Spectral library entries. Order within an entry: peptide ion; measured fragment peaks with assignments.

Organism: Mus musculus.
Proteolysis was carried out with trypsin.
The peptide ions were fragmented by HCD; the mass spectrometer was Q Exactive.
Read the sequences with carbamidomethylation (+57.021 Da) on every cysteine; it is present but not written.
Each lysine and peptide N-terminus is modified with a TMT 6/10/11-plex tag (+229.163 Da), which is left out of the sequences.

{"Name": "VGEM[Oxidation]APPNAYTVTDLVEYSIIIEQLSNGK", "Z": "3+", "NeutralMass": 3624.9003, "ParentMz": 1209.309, "data": [[136.076, 183, "imm. Y"], [173.129, 139, "int. TV-CO"], [201.124, 230, "int. TV"], [212.103, 103, "int. PN"], [229.118, 119, "int. DL"], [230.170, 538, "tag ion"], [247.108, 87], [309.156, 166, "int. PPN"], [330.166, 78, "int. TDL"], [376.276, 499, "y1"], [380.193, 111, "int. APPN"], [433.298, 1000, "y2"], [515.303, 153, "b3"], [530.314, 80, "y3-NH3"], [547.341, 572, "y3"], [556.784, 938], [598.341, 108, "b4-CH4SO"], [617.344, 100, "y4-NH3"], [626.293, 314], [634.373, 998, "y4"], [662.337, 248, "b4"], [669.376, 158, "b5-CH4SO"], [671.321, 121], [679.833, 201], [680.335, 233], [688.841, 92], [689.343, 107], [705.381, 94, "a5"], [729.366, 200], [729.869, 269], [733.375, 963, "b5"], [747.456, 303, "y5"], [830.428, 95, "b6"], [858.490, 114, "y6-NH3"], [875.515, 180, "y6"], [1004.559, 164, "y7"], [1041.528, 106, "b8"], [1112.558, 149, "b9"], [1117.642, 95, "y8"], [1275.626, 108, "b10"]]}
Confidence: confident, 99%